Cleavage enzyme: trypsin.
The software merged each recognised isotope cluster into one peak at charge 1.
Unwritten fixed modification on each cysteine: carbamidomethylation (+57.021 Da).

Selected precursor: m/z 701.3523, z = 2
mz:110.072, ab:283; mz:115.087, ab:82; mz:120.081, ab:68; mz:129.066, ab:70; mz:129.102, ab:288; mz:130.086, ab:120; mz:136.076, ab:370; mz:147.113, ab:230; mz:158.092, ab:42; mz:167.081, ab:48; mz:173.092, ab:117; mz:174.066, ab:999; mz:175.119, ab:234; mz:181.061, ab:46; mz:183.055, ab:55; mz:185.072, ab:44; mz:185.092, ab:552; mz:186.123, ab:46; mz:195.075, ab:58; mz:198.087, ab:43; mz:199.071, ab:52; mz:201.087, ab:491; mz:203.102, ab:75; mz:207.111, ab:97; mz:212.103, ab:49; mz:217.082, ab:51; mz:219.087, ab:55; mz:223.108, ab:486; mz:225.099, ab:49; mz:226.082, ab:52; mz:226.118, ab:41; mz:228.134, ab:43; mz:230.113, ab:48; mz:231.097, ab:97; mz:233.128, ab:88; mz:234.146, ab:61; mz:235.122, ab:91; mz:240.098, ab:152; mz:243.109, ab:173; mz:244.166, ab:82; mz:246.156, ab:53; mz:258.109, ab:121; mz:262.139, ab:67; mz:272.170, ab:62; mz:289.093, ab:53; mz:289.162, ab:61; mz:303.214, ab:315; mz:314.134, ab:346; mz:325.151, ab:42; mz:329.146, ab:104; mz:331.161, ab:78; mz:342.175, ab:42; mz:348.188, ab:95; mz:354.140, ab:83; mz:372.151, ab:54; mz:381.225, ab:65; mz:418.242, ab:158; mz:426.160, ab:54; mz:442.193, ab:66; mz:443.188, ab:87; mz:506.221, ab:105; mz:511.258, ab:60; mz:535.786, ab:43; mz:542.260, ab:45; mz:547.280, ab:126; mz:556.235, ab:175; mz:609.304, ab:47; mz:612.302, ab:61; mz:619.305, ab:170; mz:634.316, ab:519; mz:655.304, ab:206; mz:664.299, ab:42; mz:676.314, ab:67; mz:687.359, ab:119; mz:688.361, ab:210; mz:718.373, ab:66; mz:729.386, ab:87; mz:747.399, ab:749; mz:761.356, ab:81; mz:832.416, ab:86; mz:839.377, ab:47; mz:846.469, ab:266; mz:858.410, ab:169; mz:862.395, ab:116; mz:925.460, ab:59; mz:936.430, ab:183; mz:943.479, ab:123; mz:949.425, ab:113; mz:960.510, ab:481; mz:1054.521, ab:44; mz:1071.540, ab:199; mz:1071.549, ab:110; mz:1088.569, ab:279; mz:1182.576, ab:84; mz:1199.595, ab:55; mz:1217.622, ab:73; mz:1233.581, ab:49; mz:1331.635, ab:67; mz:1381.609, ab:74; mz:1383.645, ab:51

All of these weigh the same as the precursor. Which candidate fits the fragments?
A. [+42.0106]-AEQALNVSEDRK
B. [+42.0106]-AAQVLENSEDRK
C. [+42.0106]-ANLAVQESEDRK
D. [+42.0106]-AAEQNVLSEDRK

(D)
The b and y ion matches total 7 for A, 8 for B, 5 for C and 16 for D.

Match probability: 0.99
Marked peaks: y1-H2O (129.102), y1-NH3 (130.086), y1 (147.113), b2-H2O (167.081), b2 (185.092), y2 (303.214), b3 (314.134), internal AEQ (329.146), internal QNV (342.175), internal EQN-H2O (354.140), internal EQN (372.151), y3 (418.242), b4 (442.193), internal AEQN (443.188), y9-H2O++ (535.786), y4 (547.280), b5 (556.235), y10++ (609.304), y5 (634.316), b6 (655.304), y6-H2O (729.386), y6 (747.399), y7 (846.469), y8-NH3 (943.479), y8 (960.510), y9-NH3 (1071.540), y9 (1088.569), y10-H2O (1199.595), y10 (1217.622)